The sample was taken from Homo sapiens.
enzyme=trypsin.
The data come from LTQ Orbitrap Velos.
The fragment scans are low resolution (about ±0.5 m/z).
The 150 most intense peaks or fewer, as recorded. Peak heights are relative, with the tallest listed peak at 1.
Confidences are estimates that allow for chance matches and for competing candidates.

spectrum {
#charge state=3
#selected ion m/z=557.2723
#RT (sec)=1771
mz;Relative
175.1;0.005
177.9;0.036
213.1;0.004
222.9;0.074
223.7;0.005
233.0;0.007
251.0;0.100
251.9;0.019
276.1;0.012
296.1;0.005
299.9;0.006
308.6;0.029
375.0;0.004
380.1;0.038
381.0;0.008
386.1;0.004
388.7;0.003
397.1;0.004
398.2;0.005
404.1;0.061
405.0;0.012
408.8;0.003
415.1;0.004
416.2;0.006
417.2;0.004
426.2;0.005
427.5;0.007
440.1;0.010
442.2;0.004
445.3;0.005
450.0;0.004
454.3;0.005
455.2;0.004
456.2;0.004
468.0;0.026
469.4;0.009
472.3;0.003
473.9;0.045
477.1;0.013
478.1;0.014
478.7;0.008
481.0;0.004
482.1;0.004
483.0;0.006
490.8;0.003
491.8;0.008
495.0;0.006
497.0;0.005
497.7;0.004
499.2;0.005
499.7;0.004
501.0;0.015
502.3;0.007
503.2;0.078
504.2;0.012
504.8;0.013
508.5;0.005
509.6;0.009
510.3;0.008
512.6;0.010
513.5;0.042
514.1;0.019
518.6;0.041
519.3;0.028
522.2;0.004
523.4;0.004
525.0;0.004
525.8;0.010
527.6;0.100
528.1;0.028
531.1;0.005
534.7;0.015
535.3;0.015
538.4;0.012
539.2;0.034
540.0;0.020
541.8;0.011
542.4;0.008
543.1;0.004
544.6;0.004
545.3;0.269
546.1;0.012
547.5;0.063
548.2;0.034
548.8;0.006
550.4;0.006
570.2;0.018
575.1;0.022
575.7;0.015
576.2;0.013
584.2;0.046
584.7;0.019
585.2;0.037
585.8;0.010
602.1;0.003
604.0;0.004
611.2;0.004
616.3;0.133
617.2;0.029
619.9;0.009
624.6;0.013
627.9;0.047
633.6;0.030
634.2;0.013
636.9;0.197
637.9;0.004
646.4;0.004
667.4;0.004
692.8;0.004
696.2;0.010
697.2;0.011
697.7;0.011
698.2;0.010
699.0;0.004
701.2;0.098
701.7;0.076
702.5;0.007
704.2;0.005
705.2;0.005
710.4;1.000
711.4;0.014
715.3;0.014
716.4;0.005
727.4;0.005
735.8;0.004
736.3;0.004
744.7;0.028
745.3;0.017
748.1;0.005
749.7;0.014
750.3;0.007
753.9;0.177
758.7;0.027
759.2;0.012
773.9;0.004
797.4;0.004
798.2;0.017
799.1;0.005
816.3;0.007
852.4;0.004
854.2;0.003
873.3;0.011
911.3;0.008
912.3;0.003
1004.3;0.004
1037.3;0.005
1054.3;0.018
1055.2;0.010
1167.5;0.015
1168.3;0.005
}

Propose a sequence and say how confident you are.
1. YSFCTDHTVLVQTR (0.99)

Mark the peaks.
222.9 a2 | 251.0 b2 | 308.6 y5^2 | 380.1 b3-H2O | 381.0 b3-H2O M+1 | 404.1 y3 | 405.0 y3 M+1 | 473.9 y12^3 | 503.2 y4 | 504.2 y4 M+1 | 527.6 b9^2 | 575.1 b10-H2O^2 | 616.3 y5 | 617.2 y5 M+1 | 627.9 y11-H2O^2 | 633.6 b11^2 | 636.9 y11^2 | 701.2 y12-H2O^2 | 710.4 y12^2 | 753.9 y13^2